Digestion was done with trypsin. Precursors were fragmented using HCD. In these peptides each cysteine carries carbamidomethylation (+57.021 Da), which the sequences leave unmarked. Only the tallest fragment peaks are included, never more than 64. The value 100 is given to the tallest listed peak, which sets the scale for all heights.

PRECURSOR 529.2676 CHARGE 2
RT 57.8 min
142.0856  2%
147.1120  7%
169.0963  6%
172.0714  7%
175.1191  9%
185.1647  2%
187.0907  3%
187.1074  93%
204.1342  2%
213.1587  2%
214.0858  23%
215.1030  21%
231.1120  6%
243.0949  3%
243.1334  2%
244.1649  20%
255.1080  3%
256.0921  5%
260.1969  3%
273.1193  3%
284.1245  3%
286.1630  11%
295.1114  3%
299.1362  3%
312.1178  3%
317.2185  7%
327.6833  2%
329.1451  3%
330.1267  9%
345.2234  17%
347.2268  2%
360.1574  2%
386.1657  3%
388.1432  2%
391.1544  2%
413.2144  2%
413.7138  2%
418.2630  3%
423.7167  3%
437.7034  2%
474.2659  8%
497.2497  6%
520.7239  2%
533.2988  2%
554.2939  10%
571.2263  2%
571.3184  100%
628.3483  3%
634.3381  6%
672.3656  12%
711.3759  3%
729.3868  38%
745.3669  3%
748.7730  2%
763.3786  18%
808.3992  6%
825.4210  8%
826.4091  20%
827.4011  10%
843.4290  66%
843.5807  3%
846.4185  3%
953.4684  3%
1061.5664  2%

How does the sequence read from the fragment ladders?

The precursor ion at m/z 529.2676 carries charge 2+, so its neutral mass is 1056.521 Da.

From the C-terminus, the y series, with water plus one proton (19.018) as its origin:
y1 175.1191: +156.1013 = R
y3 345.2234: +170.1043 = tentatively A + V, or G + L/I, order unknown
y4 474.2659: +129.0425 = E
y5 571.3184: +97.0525 = P
y6 672.3656: +101.0472 = T
y7 729.3868: +57.0212 = G
y8 843.4290: +114.0422 = N
Mass difference, last y ion to MH+: 214.10 = tentatively D + V, order unknown

In the b series, reading runs from the N-terminus and begins at a proton (1.007):
b2 215.1030: +214.0957 = tentatively D + V, order unknown
b3 329.1451: +114.0421 = N
b4 386.1657: +57.0206 = G

Result: [214.0957 Da]NGTPE[170.1043 Da]R, incomplete where a mass is shown.

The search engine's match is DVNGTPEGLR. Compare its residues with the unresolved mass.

214.0957: DV, 214.095 by calculation
170.1043: GL, 170.106 by calculation
Total: 1056.520 Da calculated, 1056.521 Da from the precursor.

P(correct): 0.99
Fragment annotation: 172.0714: internal NG, 175.1191: y1, 187.1074: a2, 215.1030: b2, 255.1080: internal NGT-18, 273.1193: internal NGT, 284.1245: internal PEG, 286.1630: y5(2+), 312.1178: b3-17, 327.6833: y6-18(2+), 329.1451: b3, 345.2234: y3, 386.1657: b4, 413.2144: y8-18(2+), 413.7138: y8-18(2+)+i, 474.2659: y4, 554.2939: y5-17, 571.3184: y5, 672.3656: y6, 711.3759: y7-18, 729.3868: y7, 825.4210: y8-18, 826.4091: y8-17, 843.4290: y8
Likely interfering peptide: FM(ox)ETDASLK/2 at m/z 529.25, with 147.1120: y1, 260.1969: y2, 295.1114: b2, 347.2268: y3, 418.2630: y4, 634.3381: y6, 763.3786: y7